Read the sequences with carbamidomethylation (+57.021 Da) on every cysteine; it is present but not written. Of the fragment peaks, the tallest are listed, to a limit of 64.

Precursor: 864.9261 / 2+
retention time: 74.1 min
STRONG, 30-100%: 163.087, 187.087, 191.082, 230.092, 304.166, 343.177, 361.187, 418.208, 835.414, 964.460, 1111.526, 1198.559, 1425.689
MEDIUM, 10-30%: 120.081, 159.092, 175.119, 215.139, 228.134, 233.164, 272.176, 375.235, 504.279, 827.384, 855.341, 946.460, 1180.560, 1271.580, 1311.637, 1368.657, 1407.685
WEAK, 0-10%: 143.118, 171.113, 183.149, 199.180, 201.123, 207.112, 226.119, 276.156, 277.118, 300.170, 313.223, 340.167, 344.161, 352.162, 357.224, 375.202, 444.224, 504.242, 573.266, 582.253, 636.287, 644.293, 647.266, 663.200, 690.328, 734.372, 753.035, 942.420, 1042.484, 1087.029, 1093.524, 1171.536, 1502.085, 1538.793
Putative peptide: (+43.01)-FIGGLSFETTEESLR 99%
PTMs: carbamylation on the N-terminus; Precursor mass error: +0.6 ppm; Share of listed intensity explained: 66%; Source protein: Heterogeneous nuclear ribonucleoproteins A2/B1 (HNRNPA2B1, P22626); Residues: 24-38; Species: Homo sapiens; Precursor neutral mass: 1727.838 Da
Fragment ions: y10 at 1198.559; y13 at 1425.689; b1 at 191.082; b4 at 418.208; y8 at 964.460; b3 at 361.187; b3-H2O at 343.177; a1 at 163.087; b2 at 304.166; y9 at 1111.526; y7 at 835.414; imm(F) at 120.081; y12 at 1368.657; y1 at 175.119; IGG internal at 228.134; y11 at 1311.637; y4 at 504.279; y3 at 375.235; y13-H2O at 1407.685; y3-H2O at 357.224; LS internal at 201.123; y9-H2O at 1093.524; y6 at 734.372; IG-CO internal at 143.118; IG internal at 171.113; FE internal at 277.118

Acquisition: Sample species: Homo sapiens. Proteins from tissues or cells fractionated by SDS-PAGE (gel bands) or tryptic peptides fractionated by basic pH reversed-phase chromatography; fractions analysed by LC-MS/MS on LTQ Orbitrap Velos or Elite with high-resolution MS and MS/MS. Experimental condition: clinical group: histologically normal; time: adult; material: monocytes; extract: basic reversed-phase peptide fractionation; method: basic reversed-phase fractionation, LTQ Orbitrap Elite; fraction: 23. The spectra were recorded with HCD fragmentation.